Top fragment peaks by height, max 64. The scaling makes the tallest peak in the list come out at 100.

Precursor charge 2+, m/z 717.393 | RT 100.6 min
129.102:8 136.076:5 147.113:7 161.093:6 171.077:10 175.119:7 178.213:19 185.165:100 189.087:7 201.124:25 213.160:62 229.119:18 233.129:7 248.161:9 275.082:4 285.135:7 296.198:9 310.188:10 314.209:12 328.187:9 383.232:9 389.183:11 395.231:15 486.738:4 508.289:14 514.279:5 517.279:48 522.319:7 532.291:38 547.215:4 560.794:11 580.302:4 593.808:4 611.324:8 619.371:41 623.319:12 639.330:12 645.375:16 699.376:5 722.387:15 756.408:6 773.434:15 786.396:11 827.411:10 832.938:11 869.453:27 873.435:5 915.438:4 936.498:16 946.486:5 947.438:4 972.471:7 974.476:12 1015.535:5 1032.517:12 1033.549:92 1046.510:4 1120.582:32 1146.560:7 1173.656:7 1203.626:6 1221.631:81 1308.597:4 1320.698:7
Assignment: IVTSPYQIHFTK
Estimated probability: 99%
Modifications: none | Monoisotopic mass: 1432.7715 Da | Matched intensity: 70% | Backbone bonds with an ion: 11 of 11 | Stretches of unproven order: none
Assignments:
- a2, 185.165
- y8, 1033.549
- y10, 1221.631
- b2, 213.160
- y8^2, 517.279
- y4, 532.291
- y9, 1120.582
- int. VT, 201.124
- y5, 645.375
- y7, 936.498
- y3, 395.231
- y6, 773.434
- b3, 314.209
- int. PYQIH, 639.330
- int. PYQ, 389.183
- int. PYQIHF, 786.396
- y9^2, 560.794
- int. TS-H2O, 171.077
- y2, 248.161
- b3-H2O, 296.198
- b4-H2O, 383.232
- y10^2, 611.324
- y1-H2O, 129.102
- y1, 147.113
- int. TS, 189.087
- y11, 1320.698
- int. HF, 285.135
- int. TS-CO, 161.093
- y6-NH3, 756.408
- y10-H2O, 1203.626
- y4-H2O, 514.279
- y8-H2O, 1015.535
- imm(Y), 136.076

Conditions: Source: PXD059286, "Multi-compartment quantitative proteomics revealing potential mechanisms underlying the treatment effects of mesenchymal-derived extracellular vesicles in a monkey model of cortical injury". Derived from Macaca mulatta. Sample details: material: depleted plasma; health: cortical injury of primary motor cortex; time: 14 days after injury (before second infusion). Enzymatic digestion was performed using trypsin. Instrument: Orbitrap Fusion Lumos (fragmentation by HCD).